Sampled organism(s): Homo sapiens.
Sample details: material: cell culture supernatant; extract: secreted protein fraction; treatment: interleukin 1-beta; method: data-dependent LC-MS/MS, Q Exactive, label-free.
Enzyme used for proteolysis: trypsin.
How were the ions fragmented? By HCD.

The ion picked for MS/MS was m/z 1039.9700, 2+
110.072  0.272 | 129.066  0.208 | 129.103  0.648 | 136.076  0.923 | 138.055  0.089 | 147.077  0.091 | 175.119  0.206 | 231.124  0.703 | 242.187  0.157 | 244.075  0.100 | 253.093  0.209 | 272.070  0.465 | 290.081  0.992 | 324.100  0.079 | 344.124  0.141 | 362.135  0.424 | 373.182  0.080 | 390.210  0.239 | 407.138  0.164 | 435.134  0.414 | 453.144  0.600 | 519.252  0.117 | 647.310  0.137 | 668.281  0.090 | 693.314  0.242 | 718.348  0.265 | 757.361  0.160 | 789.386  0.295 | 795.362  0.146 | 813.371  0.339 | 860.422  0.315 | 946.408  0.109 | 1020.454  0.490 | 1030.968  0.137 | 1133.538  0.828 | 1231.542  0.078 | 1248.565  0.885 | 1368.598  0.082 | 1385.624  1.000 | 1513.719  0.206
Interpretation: EC[+57.0215]YLKHDLC[+57.0215]AAAQENTR, probability 0.99
Modified residues: carbamidomethylation on C2 and carbamidomethylation on C9
Formula: C85H135N27O30S2
Precursor mass error: -2.6 ppm
Backbone bonds with an ion: 14 of 16
Taxon: Homo sapiens
Observed mass: 2077.925 Da
Identified fragments: {"imm. H": 110.072, "imm. Y": 136.076, "y1": 175.119, "int LK": 242.187, "int HD": 253.093, "b2-18": 272.070, "b2": 290.081, "int C[+57.0215]Y": 324.100, "y3-17": 373.182, "y3": 390.210, "b3-18": 435.134, "b3": 453.144, "y4": 519.252, "y5": 647.310, "y12^2": 693.314, "y6": 718.348, "y13^2": 757.361, "y7": 789.386, "b6-18": 813.371, "y8": 860.422, "b7": 946.408, "y9": 1020.454, "p-18^2": 1030.968, "y10": 1133.538, "y11-17": 1231.542, "y11": 1248.565, "y12-17": 1368.598, "y12": 1385.624, "y13": 1513.719}